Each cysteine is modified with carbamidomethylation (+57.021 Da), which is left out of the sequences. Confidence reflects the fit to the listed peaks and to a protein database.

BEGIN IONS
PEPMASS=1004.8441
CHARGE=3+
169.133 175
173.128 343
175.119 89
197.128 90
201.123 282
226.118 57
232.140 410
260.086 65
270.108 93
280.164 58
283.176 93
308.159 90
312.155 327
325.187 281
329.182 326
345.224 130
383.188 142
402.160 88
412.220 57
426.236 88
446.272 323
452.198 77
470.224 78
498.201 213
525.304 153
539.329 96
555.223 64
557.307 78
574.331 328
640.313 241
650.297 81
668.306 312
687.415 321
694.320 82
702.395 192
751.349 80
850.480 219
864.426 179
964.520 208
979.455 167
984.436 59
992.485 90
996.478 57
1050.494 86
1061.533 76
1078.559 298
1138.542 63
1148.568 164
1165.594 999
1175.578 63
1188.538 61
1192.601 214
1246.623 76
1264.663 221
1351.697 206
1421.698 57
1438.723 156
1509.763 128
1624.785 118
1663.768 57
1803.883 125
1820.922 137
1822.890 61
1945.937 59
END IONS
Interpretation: TVQPVPMGPDGLPVDASSVSNNYIQTLGR
Confidence: high
Precursor error: +2.7 ppm; Intensity explained: 73%; Bond coverage: 20 of 28; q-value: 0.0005; Species: Cricetulus griseus; Precursor neutral mass: 3011.510 Da
Labelled peaks:
1165.594	y10
232.140	y2
173.128	a2
574.331	y5
312.155	b3-NH3
329.182	b3
446.272	y4
687.415	y6
1078.559	y9
201.123	b2
325.187	internal-VQP
1264.663	y11
850.480	y7
1192.601	b12
498.201	internal-PMGPD
964.520	y8
1351.697	y12
169.133	internal-PV-CO
1148.568	y10-NH3
1438.723	y13
525.304	b5
1820.922	y17
345.224	y3
1509.763	y14
1803.883	y17-NH3
1624.785	y15
270.108	internal-GPD
197.128	internal-PV
175.119	y1
426.236	b4
557.307	y5-NH3
470.224	internal-PVDAS
1061.533	y9-NH3
555.223	internal-PMGPDG
1175.578	b12-NH3
1421.698	y13-NH3
226.118	internal-QP

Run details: Sample: Cricetulus griseus. Conditions of this sample: strain: CHO cells; material: cells; extract: membrane fraction. The proteins were cleaved with trypsin. The measurements were made on Q Exactive HF. Charge deconvolution was applied to those fragments whose charge was readable.